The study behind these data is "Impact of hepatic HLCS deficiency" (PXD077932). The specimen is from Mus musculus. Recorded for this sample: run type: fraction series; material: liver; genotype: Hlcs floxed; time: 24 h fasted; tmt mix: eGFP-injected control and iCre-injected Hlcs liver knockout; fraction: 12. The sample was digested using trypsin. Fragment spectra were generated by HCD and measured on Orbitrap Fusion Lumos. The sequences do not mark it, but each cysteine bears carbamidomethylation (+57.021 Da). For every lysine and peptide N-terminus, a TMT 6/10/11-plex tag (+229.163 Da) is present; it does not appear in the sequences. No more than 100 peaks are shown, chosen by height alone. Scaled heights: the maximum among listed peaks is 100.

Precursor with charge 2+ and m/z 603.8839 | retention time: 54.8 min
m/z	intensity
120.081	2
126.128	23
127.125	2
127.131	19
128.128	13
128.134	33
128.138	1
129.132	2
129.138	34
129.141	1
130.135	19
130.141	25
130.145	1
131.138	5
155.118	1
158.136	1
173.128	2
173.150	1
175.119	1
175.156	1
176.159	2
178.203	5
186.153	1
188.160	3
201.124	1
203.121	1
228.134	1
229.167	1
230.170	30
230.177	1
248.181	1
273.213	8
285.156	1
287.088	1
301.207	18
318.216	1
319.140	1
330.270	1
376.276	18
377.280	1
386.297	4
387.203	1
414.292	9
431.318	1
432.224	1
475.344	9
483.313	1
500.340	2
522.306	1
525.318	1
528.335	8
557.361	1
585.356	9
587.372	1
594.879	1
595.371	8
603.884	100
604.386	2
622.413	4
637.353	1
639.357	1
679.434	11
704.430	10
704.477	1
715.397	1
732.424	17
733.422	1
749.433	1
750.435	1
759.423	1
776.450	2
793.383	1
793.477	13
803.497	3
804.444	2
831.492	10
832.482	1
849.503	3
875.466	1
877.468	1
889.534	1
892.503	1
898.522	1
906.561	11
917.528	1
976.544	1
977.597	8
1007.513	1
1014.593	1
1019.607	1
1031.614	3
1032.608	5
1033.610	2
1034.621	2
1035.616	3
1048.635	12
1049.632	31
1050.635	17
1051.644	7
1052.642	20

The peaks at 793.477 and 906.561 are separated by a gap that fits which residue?
Gap of 113.084 observed, consistent with residue mass 113.084 for leucine or isoleucine (L/I).

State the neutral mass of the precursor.
Taking the proton mass 1.00728 off the m/z and then multiplying by 2 gives 1205.753 Da.

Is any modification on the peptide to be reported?
Modifications to report: none.

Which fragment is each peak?
| m/z | ion |
|---|---|
| 376.276 | y1 +K |
| 475.344 | y2 +V |
| 622.413 | y3 +F |
| 679.434 | y4 +G |
| 793.477 | y5 +N |
| 906.561 | y6 +L |
| 301.207 | b1 +A |
| 414.292 | b2 +L |
| 528.335 | b3 +N |
| 585.356 | b4 +G |
| 732.424 | b5 +F |
| 831.492 | b6 +V |
| 776.450 | y5-NH3 |
| 889.534 | y6-NH3 |
| 715.397 | b5-NH3 |
| 273.213 | a1 |
| 386.297 | a2 |
| 500.340 | a3 |
| 557.361 | a4 |
| 704.430 | a5 |
| 803.497 | a6 |
| 594.879 | parent-H2O^2+ |
| 595.371 | parent-NH3^2+ |
| 603.884 | parent^2+ |
| 228.134 | int. LN |
| 285.156 | int. LNG |
| 319.140 | int. NGF |
| 432.224 | int. LNGF |
| 120.081 | Imm-F |
| 230.170 | intact tag |
| 126.128 | tag reporter |
| 127.125 | tag reporter |
| 127.131 | tag reporter |
| 128.128 | tag reporter |
| 128.134 | tag reporter |
| 128.138 | tag reporter |
| 129.132 | tag reporter |
| 129.138 | tag reporter |
| 129.141 | tag reporter |
| 130.135 | tag reporter |
| 130.141 | tag reporter |
| 130.145 | tag reporter |
| 131.138 | tag reporter |
| 377.280 | y1 isotope |
| 604.386 | parent^2+ isotope |
| 733.422 | b5 isotope |

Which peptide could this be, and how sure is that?
ALNGFVK, confident

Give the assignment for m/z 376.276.
The peak at m/z 376.276 is assigned to y1, which represents the last residue (K), charge 1+.

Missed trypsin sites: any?
None were missed.

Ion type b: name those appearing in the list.
b1, b2, b3, b4, b5 and b6.